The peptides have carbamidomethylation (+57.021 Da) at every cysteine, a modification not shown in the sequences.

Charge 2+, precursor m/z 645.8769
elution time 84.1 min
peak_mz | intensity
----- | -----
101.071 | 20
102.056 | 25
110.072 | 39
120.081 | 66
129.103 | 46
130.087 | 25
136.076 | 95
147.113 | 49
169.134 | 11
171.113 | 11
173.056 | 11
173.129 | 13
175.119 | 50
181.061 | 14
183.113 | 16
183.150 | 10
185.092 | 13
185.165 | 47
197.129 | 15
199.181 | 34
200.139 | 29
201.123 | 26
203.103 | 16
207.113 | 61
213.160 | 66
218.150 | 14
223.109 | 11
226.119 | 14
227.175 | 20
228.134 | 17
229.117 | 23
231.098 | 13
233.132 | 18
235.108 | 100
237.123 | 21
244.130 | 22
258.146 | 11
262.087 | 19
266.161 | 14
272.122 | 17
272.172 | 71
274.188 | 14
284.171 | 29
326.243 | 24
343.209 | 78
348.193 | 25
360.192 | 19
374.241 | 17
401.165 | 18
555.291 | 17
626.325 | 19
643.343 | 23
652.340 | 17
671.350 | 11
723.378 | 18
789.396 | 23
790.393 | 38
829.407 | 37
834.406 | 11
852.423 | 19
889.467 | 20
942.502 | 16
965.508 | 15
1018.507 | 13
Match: VLLIEAGPVDHK [almost certain, 99%]
PTMs: none; Formula: C59H99N15O17; Theoretical neutral mass: 1289.7343 Da; Precursor mass error: +3.8 ppm; Bond coverage: 7 of 11; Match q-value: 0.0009; Protein's organism: Caenorhabditis elegans
Assignments: 102.06 (imm(E)), 110.07 (imm(H)), 129.10 (y1-18), 130.09 (y1-17), 147.11 (y1), 185.17 (a2), 213.16 (b2), 226.12 (int AGP), 266.16 (y2-18), 284.17 (y2), 326.24 (b3), 652.34 (y6), 723.38 (y7), 834.41 (y8-18), 852.42 (y8), 965.51 (y9)

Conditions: Organisms in this study: Caenorhabditis elegans and Homo sapiens. The digesting enzyme was trypsin. MS/MS on Q Exactive HF, fragmentation by HCD.